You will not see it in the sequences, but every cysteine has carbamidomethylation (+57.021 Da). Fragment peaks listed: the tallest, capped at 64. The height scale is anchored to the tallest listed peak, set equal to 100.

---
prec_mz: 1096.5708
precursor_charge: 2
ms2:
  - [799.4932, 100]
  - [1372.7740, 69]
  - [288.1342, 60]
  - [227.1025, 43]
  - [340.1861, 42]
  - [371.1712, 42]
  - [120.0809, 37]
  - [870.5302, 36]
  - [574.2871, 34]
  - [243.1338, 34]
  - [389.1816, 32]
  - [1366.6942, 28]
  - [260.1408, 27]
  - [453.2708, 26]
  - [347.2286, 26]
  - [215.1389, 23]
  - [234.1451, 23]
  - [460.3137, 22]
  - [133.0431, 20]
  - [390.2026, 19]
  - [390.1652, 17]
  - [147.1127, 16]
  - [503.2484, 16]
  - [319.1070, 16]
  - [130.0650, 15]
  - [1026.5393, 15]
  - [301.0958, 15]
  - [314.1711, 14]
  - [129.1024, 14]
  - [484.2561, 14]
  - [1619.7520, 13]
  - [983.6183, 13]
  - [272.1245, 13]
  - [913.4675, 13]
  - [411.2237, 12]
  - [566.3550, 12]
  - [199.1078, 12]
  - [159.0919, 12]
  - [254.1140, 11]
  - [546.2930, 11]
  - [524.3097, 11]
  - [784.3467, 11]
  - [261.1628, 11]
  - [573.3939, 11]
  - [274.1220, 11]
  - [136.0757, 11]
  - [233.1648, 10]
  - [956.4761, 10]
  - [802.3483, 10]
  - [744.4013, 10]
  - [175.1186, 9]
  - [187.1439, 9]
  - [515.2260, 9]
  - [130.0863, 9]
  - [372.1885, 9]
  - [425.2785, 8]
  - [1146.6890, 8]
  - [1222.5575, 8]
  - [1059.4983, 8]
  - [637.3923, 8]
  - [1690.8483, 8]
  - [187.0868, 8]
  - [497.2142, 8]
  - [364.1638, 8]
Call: TWTLCGTPEYLAPELILSK, 0.50; else TWTLCGTPEYLAPEIILSK, 0.50
Precursor neutral mass: 2191.127 Da
Peak assignments (best match): {"y1": 147.1127, "y2": 234.1451, "y3": 347.2286, "y4": 460.3137, "y5": 573.3939, "y7": 799.4932, "y8": 870.5302, "y9": 983.6183, "y10": 1146.6890, "y12": 1372.7740, "b2": 288.1342, "b3": 389.1816, "b14": 1619.7520, "y1-H2O": 129.1024, "y1-NH3": 130.0863, "b3-H2O": 371.1712, "b4-H2O": 484.2561, "b7-H2O": 802.3483, "a2": 260.1408, "int TL-CO": 187.1439, "int TP": 199.1078, "int TL": 215.1389, "int PE": 227.1025, "int EL": 243.1338, "int LC": 274.1220, "int CGT-H2O": 301.0958, "int CGT": 319.1070, "int PEL": 340.1861, "int PEY": 390.1652, "int LAPE": 411.2237, "int PELI": 453.2708, "int PEYL": 503.2484, "int PELIL": 566.3550, "int PEYLA": 574.2871, "imm C(cam)": 133.0431, "imm Y": 136.0757, "imm W": 159.0919}

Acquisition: The study covers Spodoptera frugiperda and Trichoplusia ni. Sample details: strain: Sf21; material: cells; extract: tryptic peptides, high pH reversed-phase prefractionated; method: MaxQuant Andromeda peak list, HCD FTMS. Proteins were subjected to digestion with trypsin. Charge deconvolution was applied to those fragments whose charge was readable.